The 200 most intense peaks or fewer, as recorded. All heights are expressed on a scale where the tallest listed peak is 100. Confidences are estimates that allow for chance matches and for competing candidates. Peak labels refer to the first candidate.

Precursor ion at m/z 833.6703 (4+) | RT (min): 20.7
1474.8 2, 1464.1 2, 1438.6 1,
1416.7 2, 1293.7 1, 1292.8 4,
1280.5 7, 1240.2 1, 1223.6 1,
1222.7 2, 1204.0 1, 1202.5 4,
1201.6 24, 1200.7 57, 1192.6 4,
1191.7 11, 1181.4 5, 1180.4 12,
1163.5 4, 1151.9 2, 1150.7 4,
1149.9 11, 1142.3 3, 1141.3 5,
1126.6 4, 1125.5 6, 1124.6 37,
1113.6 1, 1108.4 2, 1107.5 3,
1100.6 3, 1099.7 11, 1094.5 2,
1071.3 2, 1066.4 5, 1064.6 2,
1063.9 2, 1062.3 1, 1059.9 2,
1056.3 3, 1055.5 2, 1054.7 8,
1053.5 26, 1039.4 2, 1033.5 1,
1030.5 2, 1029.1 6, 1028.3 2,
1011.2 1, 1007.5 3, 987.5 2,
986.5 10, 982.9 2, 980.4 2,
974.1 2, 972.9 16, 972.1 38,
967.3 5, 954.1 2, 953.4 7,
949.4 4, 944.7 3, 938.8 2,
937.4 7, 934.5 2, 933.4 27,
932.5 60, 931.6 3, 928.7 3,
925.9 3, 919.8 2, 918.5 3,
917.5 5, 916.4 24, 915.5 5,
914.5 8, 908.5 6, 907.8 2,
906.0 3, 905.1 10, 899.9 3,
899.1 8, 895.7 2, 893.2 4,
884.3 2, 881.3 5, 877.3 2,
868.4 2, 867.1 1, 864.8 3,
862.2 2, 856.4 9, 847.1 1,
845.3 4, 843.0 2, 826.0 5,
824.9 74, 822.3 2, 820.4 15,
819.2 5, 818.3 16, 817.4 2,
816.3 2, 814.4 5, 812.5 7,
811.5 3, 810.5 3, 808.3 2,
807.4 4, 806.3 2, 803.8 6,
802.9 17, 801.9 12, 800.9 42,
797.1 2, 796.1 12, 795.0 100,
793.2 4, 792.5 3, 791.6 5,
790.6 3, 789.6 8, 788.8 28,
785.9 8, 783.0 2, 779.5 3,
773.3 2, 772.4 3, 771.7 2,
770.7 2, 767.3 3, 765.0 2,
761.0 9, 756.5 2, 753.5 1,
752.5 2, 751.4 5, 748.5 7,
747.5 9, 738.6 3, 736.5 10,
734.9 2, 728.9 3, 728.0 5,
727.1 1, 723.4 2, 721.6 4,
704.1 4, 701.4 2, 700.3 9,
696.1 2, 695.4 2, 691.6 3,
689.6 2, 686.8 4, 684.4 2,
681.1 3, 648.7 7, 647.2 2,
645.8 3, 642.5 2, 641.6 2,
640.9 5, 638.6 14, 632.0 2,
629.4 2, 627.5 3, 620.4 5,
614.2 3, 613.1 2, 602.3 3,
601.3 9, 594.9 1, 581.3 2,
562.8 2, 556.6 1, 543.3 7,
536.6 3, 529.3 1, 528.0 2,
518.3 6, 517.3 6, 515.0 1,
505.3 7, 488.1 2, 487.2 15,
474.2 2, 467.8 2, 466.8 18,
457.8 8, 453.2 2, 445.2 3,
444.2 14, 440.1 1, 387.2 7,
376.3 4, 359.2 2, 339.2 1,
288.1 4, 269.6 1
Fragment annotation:
ion	m/z
y7	932.5
b20^2	1200.7
b15^2	972.1
y7 iso1	933.4
y7^2	466.8
y6-NH3	818.3
y2-H2O	487.2
b9^2	638.6
b20-H2O^2	1191.7
b19^2	1149.9
b18^2	1099.7
b24^3	905.1
b11^2	736.5
y7-H2O	914.5
y2	505.3
y6-NH3 iso1	819.2
y3	620.4
y1	376.3
y2-H2O iso1	488.1
Rank 1: (+42.01)-MEEGGRDK(+229.16)TPVQSQQPSATTPSGADEK(+229.16) - 0.99
PTMs: acetylation on the N-terminus, a TMT 6/10/11-plex tag on K8 and a TMT 6/10/11-plex tag on K27 | Chemical formula: C132[13C]8H229N37[15N]2O52S | Monoisotopic mass: 3330.6404 Da | Error: +3.5 ppm | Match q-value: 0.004 | Source protein: 26S proteasome non-ATPase regulatory subunit 2 (Psmd2, Q8VDM4) | Position in protein: 1-27 | Order not fixed by the main ion series: M1-T9, P10-V11, Q12-Q15, P16-A18, P21-A24

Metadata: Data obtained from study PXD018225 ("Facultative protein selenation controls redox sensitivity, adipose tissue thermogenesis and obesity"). The sample comes from Mus musculus. Enzyme: trypsin. Spectra from LTQ Orbitrap Velos, fragmentation method CID. Fragment masses are of low resolution, good to about 0.5 m/z.